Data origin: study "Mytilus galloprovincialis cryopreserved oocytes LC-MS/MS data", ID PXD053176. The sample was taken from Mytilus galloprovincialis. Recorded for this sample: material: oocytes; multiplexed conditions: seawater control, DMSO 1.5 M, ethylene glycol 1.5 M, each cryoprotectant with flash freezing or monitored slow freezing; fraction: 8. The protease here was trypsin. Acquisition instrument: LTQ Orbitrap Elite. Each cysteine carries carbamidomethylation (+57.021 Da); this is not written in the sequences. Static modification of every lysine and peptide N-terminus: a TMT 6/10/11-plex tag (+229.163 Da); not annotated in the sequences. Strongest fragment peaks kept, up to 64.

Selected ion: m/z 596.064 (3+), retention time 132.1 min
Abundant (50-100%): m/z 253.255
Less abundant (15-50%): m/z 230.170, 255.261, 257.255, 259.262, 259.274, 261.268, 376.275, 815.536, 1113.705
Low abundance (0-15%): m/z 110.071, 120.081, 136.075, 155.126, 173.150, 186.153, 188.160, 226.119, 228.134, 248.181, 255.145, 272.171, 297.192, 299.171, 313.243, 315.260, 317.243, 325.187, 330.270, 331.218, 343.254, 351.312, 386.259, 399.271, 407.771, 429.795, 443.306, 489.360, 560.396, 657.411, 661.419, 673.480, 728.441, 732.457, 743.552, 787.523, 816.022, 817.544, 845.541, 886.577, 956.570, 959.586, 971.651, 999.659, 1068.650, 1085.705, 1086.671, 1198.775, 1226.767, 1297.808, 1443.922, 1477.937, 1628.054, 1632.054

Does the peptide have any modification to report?
No, none to report.

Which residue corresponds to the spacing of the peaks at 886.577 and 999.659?
Taking the difference yields 113.082, in agreement with leucine or isoleucine (L/I), residue mass 113.084.

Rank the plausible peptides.
LKDALNLAIK 0.99

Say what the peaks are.
b3 at 815.536 | whole tag at 230.170 | b6 at 1113.705 | y1 at 376.275 | y3 at 560.396 | b4 at 886.577 | y2 at 489.360 | y7 at 971.651 | b5 at 999.659 | a6 at 1085.705 | y5 at 787.523 | y4 at 673.480 | b1 at 343.254 | a1 at 315.260 | KDAL internal at 657.411 | b3-H2O(2+) at 399.271 | ALN internal at 299.171 | y8 at 1086.671 | y9 at 1443.922

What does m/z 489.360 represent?
The peak at m/z 489.360 is assigned to y2, which represents the last 2 residues (IK), charge 1+.